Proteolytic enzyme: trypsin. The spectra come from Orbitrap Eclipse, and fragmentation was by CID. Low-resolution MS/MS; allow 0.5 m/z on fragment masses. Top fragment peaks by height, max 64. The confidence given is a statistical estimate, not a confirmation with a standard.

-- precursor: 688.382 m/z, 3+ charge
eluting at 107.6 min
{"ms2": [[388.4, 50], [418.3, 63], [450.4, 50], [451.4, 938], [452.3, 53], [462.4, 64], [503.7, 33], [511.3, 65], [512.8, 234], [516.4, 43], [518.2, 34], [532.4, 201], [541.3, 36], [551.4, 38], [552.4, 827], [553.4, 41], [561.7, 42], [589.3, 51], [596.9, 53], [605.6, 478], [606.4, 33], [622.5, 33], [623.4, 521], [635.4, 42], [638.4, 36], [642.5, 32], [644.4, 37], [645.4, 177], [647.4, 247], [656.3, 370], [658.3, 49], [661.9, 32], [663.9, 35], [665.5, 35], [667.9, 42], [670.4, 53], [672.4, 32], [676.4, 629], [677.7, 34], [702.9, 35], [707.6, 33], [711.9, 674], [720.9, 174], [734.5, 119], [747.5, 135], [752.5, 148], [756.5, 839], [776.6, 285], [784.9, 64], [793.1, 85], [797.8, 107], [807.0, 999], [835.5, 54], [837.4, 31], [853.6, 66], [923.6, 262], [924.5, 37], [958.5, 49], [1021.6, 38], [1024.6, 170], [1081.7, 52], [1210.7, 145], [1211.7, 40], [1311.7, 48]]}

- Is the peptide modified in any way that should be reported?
  Yes. Mods: a TMTpro tag on the N-terminus and a TMTpro tag on K13.

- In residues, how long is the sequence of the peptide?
  Length: 13 residues.

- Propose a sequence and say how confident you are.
  [+304.2071]-NILMFTGETEATK[+304.2071], very high, 99%

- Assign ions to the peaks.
  y1 = 451.4, y1 M+1 = 452.3, b6++ = 512.8, b2 = 532.4, b7++ = 541.3, y2 = 552.4, y2 M+1 = 553.4, y3 = 623.4, y9++ = 644.4, b3 = 645.4, b9-H2O++ = 647.4, b9++ = 656.3, b10-H2O++ = 711.9, b10++ = 720.9, y4-H2O = 734.5, b11-H2O++ = 747.5, y4 = 752.5, b11++ = 756.5, b4 = 776.6, b12-H2O++ = 797.8, b12++ = 807.0, y5-H2O = 835.5, y5 = 853.6, b5 = 923.6, b5 M+1 = 924.5, y7-H2O = 1021.6, b6 = 1024.6, b7 = 1081.7, b8 = 1210.7, b8 M+1 = 1211.7, b9 = 1311.7